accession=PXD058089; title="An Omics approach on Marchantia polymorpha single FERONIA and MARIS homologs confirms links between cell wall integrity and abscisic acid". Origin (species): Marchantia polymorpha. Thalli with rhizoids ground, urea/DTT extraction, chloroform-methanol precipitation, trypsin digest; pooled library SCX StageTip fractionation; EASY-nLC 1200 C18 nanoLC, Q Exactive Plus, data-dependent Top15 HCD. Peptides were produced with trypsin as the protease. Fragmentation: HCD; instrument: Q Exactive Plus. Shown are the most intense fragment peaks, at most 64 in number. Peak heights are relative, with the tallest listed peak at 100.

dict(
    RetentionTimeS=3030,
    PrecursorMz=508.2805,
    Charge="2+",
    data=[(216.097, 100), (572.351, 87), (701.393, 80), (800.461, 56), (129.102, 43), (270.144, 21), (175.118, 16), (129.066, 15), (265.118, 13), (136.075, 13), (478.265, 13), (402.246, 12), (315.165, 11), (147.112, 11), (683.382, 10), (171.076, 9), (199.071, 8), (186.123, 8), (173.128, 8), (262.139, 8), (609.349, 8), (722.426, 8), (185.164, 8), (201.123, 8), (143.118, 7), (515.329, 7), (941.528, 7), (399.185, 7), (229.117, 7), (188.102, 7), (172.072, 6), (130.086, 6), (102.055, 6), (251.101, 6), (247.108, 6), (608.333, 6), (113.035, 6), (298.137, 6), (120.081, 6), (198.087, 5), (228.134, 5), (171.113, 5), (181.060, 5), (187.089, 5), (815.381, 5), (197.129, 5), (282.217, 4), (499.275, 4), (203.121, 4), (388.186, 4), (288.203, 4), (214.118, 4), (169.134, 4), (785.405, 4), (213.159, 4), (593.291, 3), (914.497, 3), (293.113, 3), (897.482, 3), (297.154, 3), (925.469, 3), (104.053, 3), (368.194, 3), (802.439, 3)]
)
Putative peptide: TNVEGINLR - 99%
Elemental formula: C42H74N14O15
Matched intensity: 62%
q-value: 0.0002
From protein: Protein kinase domain-containing protein (AXG93_3472s1030, A0A176WMU2)
Taxon: Marchantia polymorpha
Order taken from the database: none
Annotation: y1 at 175.118, y2 at 288.203, y3 at 402.246, y4 at 515.329, y5 at 572.351, y6 at 701.393, y7 at 800.461, y8 at 914.497, b2 at 216.097, b3 at 315.165, y6-H2O at 683.382, y8-NH3 at 897.482, b2-H2O at 198.087, b2-NH3 at 199.071, b3-H2O at 297.154, b3-NH3 at 298.137, a2 at 188.102, precursor-H2O 2+ at 499.275, GI-CO internal at 143.118, GI internal at 171.113, NV-CO internal at 186.123, VE-CO internal at 201.123, NV internal at 214.118, IN internal at 228.134, VE internal at 229.117, imm. E at 102.055